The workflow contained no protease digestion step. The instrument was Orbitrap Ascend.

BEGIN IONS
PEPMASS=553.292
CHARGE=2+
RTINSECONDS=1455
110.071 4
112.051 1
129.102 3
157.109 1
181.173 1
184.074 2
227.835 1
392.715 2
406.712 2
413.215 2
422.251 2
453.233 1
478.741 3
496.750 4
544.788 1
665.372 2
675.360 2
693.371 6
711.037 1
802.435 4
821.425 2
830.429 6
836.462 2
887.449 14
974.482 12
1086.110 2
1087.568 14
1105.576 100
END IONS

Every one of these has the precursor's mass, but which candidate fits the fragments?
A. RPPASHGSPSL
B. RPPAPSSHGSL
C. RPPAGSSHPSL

The answer is B, RPPAPSSHGSL.

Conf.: high
Ions assigned: 110.071 is imm H, 406.712 is b8-H2O^2+, 413.215 is y4, 422.251 is b4, 478.741 is b10-H2O^2+, 665.372 is a7, 675.360 is b7-H2O, 693.371 is b7, 802.435 is a8, 830.429 is b8, 887.449 is b9, 974.482 is b10, 1105.576 is parent